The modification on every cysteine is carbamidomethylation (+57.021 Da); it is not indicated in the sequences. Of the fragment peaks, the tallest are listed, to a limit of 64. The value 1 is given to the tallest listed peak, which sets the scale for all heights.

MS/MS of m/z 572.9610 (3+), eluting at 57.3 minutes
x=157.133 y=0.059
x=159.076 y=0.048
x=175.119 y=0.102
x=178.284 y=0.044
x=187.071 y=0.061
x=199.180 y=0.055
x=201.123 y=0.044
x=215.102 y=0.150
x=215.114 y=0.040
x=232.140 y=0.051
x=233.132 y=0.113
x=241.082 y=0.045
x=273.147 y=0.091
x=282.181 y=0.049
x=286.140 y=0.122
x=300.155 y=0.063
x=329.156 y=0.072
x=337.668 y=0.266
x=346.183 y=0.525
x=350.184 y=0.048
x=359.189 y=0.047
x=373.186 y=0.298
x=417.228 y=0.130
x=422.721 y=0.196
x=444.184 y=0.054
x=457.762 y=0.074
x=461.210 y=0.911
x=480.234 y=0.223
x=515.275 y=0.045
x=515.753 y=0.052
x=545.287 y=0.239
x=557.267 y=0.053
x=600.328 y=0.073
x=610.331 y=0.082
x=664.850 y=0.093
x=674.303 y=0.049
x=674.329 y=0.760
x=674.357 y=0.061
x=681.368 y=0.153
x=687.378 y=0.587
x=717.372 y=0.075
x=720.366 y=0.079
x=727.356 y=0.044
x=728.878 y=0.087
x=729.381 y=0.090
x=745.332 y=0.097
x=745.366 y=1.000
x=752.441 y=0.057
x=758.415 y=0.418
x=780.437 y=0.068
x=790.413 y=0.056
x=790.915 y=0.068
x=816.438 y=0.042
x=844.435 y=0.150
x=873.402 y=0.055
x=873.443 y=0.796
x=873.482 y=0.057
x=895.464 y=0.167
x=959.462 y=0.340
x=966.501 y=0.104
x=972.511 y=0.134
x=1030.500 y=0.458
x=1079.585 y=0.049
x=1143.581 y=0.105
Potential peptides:
#1 RM(+15.99)LQEAVDALLDNGR | 99%
Matched intensity: 86%; Backbone bonds with an ion: 12 of 14; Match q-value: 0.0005; Taxon: Escherichia coli; Residues whose order the peaks leave open: R1-L3
Marked peaks:
- 159.076: internal DA-CO
- 175.119: y1
- 187.071: internal DA
- 215.102: internal VD
- 215.114: y2-NH3
- 232.140: y2
- 273.147: b4(2+)
- 286.140: internal AVD
- 300.155: internal EAV
- 329.156: y3-NH3
- 337.668: b5(2+)
- 346.183: y3
- 373.186: b6(2+)
- 417.228: b3
- 422.721: b7(2+)
- 444.184: y4-NH3
- 461.210: y4
- 480.234: b8(2+)
- 515.753: b9(2+)
- 545.287: b4
- 557.267: y5-NH3
- 610.331: b5-CH4SO
- 674.329: b5
- 681.368: b6-CH4SO
- 687.378: y6
- 717.372: a6
- 727.356: b6-H2O
- 745.366: b6
- 758.415: y7
- 780.437: b7-CH4SO
- 816.438: a7
- 844.435: b7
- 873.443: y8
- 895.464: b8-CH4SO
- 959.462: b8
- 966.501: b9-CH4SO
- 972.511: y9
- 1030.500: b9
- 1079.585: b10-CH4SO
- 1143.581: b10

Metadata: The material is from Escherichia coli. The study develops and validates false-discovery-rate estimation for protein-protein interactions identified by crosslinking mass spectrometry in E. coli. In this dataset, complexes affinity-purified from E. coli K12 strains with endogenously SPA-tagged RpoB, NusG or YacL were crosslinked with the photoactivatable crosslinker sulfo-SDA. Crosslinked peptides were separated by size exclusion and acquired per fraction in duplicate injections to map the binding site of YacL on RNA polymerase. The digest was prepared with trypsin. Instrument for these spectra: Orbitrap Fusion Lumos.